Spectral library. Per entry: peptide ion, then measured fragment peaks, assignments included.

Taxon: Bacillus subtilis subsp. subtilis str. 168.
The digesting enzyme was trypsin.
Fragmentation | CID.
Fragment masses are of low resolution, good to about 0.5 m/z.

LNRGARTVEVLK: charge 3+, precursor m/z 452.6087
130.0  15
147.0  35 [y1]
260.3  19
334.8  32 [b6^2]
359.3  34 [y3]
402.2  38
438.3  23
441.0  26
441.7  19
442.9  34
446.9  12
486.7  15
490.7  11
499.5  347 [b9^2]
500.4  43
531.9  54
535.1  59
540.2  27
540.9  23
549.0  523 [b10^2]
549.9  47
556.2  11
557.1  11
583.7  22
591.6  271
592.5  22
596.7  30
604.5  13
605.6  1000 [b11^2]
606.4  122
613.6  42
614.6  160
615.5  17
688.5  12 [y6]
Assignment confidence: very high

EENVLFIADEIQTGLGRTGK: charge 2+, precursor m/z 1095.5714
567.1  123
688.6  215 [y7]
692.3  132
714.4  167 [b6-H2O]
789.6  245 [y8]
803.7  190 [y15^2]
860.3  146 [y16^2]
917.7  242 [y9]
931.6  116
952.5  314
953.3  283
967.0  292 [y18^2]
1030.8  388 [y10]
1031.7  218
1042.9  116
1049.7  120
1060.3  308
1077.5  431
1078.4  232
1142.7  144 [b10-H2O or y11-NH3]
1159.7  442 [y11]
1160.7  300 [b10]
1253.8  116
1255.7  155 [b11-H2O]
1274.8  370 [y12]
1275.8  207 [y12 M+1]
1345.8  1000 [y13]
1346.8  422 [y13 M+1]
1383.9  301 [b12-H2O]
1384.9  212 [b12-H2O M+1]
1386.1  135
1458.9  633 [y14]
1459.9  225 [y14 M+1]
1565.0  498
1566.0  246
1606.0  412 [y15]
1606.9  179 [y15 M+1]
1625.0  137
1719.1  188 [y16]
1720.1  168 [y16 M+1]
Assignment confidence: very high

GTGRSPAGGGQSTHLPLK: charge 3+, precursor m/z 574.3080
357.3  434 [y3]
358.3  118 [y3 M+1]
398.4  91
410.1  123
428.3  152
450.9  103
463.9  99 [b11^2]
470.3  182 [y4]
507.5  97 [b12^2]
519.5  110 [y10^2]
521.4  95
538.4  125
539.6  91
548.0  254 [y11^2]
555.6  124
556.4  443 [b6]
560.0  99
562.7  493
564.6  316
565.4  636
607.5  93 [y5]
612.3  95
617.5  189
626.5  452 [b14^2]
627.4  143
660.2  88
669.1  384
674.1  292
683.1  1000 [b15^2]
684.2  202
708.5  163 [y6]
731.7  142 [b16^2]
742.5  83
774.1  143
779.1  193 [b17-H2O^2]
788.2  773 [b17^2]
789.0  111
795.5  298 [y7]
796.6  135 [y7 M+1]
798.4  102 [b10]
Assignment confidence: very high